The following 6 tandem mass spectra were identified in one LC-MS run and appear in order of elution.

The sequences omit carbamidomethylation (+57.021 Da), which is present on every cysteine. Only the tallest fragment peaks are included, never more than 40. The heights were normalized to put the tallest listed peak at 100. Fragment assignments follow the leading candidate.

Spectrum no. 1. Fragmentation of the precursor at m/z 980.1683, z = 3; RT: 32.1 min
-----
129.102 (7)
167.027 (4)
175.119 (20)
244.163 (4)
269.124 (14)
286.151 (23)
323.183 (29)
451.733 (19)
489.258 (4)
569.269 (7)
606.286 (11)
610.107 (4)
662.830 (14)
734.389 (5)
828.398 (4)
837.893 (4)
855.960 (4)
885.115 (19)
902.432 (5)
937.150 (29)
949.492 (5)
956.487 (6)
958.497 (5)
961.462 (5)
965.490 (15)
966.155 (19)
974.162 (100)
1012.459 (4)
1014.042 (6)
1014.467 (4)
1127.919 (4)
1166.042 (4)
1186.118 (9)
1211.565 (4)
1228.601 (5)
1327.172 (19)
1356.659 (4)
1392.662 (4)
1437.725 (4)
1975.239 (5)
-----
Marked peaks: y1 = 175.12, b2-NH3 = 269.12, b2 = 286.15, y4++ = 323.18, y6++ = 451.73, y3 = 489.26, b5 = 569.27, b11++ = 606.29, b12++ = 662.83, y22+++ = 885.12, y23+++ = 937.15, p-H2O+++ = 974.16, y7-NH3 = 1014.47, b11 = 1211.57, y9-NH3 = 1228.60, y22++ = 1327.17, y10-NH3 = 1356.66, b13 = 1437.73
Possible identities: {"ERPGEQSEVAQLIQQTLEQERWQR": "90%"}
PTMs: none
Molecular formula: C124H200N40O43
Calculated monoisotopic mass: 2937.4693 Da
Share of listed intensity explained: 71%
Cleavages seen: 10 of 23
Taxon: Homo sapiens
Measured neutral mass: 2937.483 Da

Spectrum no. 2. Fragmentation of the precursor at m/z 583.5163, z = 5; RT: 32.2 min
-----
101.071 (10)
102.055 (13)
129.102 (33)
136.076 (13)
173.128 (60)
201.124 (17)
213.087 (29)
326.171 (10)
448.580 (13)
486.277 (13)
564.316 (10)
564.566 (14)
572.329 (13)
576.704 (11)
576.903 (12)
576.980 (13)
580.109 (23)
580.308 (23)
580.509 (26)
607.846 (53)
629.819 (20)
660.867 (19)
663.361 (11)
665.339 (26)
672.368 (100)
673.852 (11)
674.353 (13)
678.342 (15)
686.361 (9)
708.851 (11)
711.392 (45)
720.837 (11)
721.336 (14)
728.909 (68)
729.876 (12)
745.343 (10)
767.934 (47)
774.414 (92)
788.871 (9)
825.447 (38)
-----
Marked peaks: imm Q = 101.07, imm E = 102.06, y1-H2O = 129.10, y12+++ = 448.58, y13+++ = 486.28, y10++ = 572.33, p-NH3^5 = 580.11, p-NH3^5 isotope = 580.31, p-NH3^5 2nd isotope = 580.51, y11++ = 607.85, b10++ = 629.82, y12-H2O++ = 663.36, b11++ = 665.34, y12++ = 672.37, y13++ = 728.91
Possible identities: {"(carb)-KMEIDLKDLEAQIEAANKARDEVIK": "90%"}
PTMs: carbamylation on the N-terminus
Molecular formula: C124H213N35O43S
Calculated monoisotopic mass: 2912.5277 Da
Share of listed intensity explained: 45%
Cleavages seen: 6 of 24
Taxon: Homo sapiens
Measured neutral mass: 2912.545 Da

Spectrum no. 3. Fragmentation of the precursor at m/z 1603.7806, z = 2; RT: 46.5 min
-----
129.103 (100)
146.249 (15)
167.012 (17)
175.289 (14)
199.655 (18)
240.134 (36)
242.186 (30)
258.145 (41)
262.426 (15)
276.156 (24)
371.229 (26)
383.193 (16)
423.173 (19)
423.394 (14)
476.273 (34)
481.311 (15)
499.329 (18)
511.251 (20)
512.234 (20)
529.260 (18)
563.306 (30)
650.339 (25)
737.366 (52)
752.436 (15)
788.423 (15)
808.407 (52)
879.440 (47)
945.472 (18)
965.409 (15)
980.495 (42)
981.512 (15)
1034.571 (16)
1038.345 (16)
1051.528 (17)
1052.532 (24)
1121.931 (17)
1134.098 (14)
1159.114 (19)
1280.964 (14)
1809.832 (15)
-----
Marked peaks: y1-H2O = 129.10, IK internal = 242.19, y2-H2O = 258.15, y2 = 276.16, y3-H2O = 371.23, b3-NH3 = 383.19, CYV internal = 423.17, y4 = 476.27, b4-H2O = 511.25, b4-NH3 = 512.23, b4 = 529.26, y5 = 563.31, y6 = 650.34, y7 = 737.37, b6-H2O = 752.44, y8 = 808.41, y9 = 879.44, y10 = 980.50, y11 = 1051.53
Possible identities: {"(carb)-DIKEKLCYVALDFEQEMATAASSSSLEK": "90%"}
PTMs: carbamylation on the N-terminus
Molecular formula: C137H220N34O50S2
Calculated monoisotopic mass: 3205.5159 Da
Share of listed intensity explained: 64%
Cleavages seen: 10 of 27
Measured neutral mass: 3205.547 Da

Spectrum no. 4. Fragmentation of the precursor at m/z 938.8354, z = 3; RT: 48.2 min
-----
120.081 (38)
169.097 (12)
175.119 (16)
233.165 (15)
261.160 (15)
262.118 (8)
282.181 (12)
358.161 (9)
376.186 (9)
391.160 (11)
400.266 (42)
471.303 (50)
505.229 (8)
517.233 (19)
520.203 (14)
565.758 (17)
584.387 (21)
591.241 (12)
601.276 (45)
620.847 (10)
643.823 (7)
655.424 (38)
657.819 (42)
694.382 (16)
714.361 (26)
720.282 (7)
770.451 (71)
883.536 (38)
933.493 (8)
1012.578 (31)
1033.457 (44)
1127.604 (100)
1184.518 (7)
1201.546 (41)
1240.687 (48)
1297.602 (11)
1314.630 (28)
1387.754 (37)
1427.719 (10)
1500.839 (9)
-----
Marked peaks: imm F = 120.08, AP internal = 169.10, y1 = 175.12, IF-CO internal = 233.17, IF internal = 261.16, b2 = 262.12, PAI internal = 282.18, IDE internal = 358.16, FID internal = 376.19, b3 = 391.16, y3 = 400.27, y4 = 471.30, FIDE internal = 505.23, b9++ = 517.23, b4 = 520.20, b10++ = 565.76, y5 = 584.39, b5 = 591.24, b11++ = 601.28, y11++ = 620.85, y6 = 655.42, b12++ = 657.82, y12++ = 694.38, b13++ = 714.36, b6 = 720.28, y7 = 770.45, y8 = 883.54, y9 = 1012.58, b9 = 1033.46, y10 = 1127.60, b11-NH3 = 1184.52, b11 = 1201.55, y11 = 1240.69, b12-NH3 = 1297.60, b12 = 1314.63, y12 = 1387.75, b13 = 1427.72, y13 = 1500.84
Possible identities: {"(carb)-AFEEAEKNAPAIIFIDELDAIAPKR": "99%"}
PTMs: carbamylation on the N-terminus
Molecular formula: C127H200N32O40
Calculated monoisotopic mass: 2813.4600 Da
Share of listed intensity explained: 98%
Cleavages seen: 20 of 24
Taxon: Homo sapiens
Measured neutral mass: 2813.484 Da

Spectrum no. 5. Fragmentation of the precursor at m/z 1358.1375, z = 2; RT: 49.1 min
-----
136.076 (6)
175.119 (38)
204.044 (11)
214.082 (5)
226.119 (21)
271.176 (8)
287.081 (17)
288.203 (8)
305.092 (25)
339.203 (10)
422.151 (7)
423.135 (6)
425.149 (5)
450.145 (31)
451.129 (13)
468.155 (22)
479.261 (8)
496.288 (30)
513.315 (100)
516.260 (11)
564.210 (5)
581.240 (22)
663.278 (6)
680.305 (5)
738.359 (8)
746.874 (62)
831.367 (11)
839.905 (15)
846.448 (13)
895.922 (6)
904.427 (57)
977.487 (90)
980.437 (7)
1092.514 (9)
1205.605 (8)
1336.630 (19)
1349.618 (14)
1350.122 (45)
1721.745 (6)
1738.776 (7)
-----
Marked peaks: imm Y = 136.08, y1 = 175.12, b1 = 204.04, PQ internal = 226.12, y2-NH3 = 271.18, b2-H2O = 287.08, y2 = 288.20, b2 = 305.09, PQI internal = 339.20, b3-H2O = 450.15, b3 = 468.16, y4-NH3 = 496.29, y4 = 513.32, DRML internal = 516.26, b4 = 581.24, b5 = 680.31, y12-NH3++ = 738.36, y12++ = 746.87, y14++ = 839.91, y7 = 846.45, y15-NH3++ = 895.92, y15++ = 904.43, y8 = 977.49, y9 = 1092.51, y10 = 1205.61, y11 = 1336.63, p-NH3++ = 1349.62, b14-NH3 = 1721.75, b14 = 1738.78
Possible identities: {"(carb)-CTYLVLDEADRMLDMGFEPQIR": "99%"}
PTMs: carbamylation on the N-terminus
Molecular formula: C116H183N31O38S3
Calculated monoisotopic mass: 2714.2502 Da
Share of listed intensity explained: 85%
Cleavages seen: 16 of 21
Taxon: Homo sapiens
Measured neutral mass: 2714.260 Da

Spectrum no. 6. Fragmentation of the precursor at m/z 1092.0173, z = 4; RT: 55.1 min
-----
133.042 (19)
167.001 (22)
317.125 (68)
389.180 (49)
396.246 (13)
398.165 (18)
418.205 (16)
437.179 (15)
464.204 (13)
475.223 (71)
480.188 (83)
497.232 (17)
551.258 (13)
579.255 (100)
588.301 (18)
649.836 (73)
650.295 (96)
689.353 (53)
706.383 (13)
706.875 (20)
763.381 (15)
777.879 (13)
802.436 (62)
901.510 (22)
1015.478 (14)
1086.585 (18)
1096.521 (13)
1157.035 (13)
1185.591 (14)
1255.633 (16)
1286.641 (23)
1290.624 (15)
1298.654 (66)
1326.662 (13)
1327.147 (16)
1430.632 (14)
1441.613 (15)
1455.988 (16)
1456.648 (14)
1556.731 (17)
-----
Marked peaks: imm C(cam) = 133.04, b2 = 317.13, PDGQ internal = 398.17, y3 = 418.21, y4 = 475.22, b3 = 480.19, PDGQV internal = 497.23, a4 = 551.26, b4 = 579.26, y5 = 588.30, y12++ = 649.84, b5 = 650.30, y6 = 689.35, y13++ = 706.38, b6 = 763.38, y7 = 802.44, y8 = 901.51, y10 = 1086.59, y24++ = 1290.62, y12 = 1298.65
Possible identities: {"(carb)-LCYVALDFEQEMATAASSSSLEKSYELPDGQVITIGNER": "90%"}
PTMs: carbamylation on the N-terminus
Molecular formula: C187H294N48O68S2
Calculated monoisotopic mass: 4364.0464 Da
Share of listed intensity explained: 71%
Cleavages seen: 15 of 38
Measured neutral mass: 4364.040 Da

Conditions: Organism(s): Homo sapiens. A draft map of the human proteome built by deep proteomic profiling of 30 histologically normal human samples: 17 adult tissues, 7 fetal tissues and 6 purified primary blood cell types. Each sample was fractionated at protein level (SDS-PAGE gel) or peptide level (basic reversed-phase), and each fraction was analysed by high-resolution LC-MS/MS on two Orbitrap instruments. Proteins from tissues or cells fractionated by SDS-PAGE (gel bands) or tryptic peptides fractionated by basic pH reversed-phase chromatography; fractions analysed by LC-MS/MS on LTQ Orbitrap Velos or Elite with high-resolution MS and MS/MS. Sample details: clinical group: histologically normal; time: fetal; material: ovary; extract: basic reversed-phase peptide fractionation; method: basic reversed-phase fractionation, LTQ Orbitrap Velos; fraction: 20. The protein sample was treated with trypsin for digestion. Ions fragmented via HCD.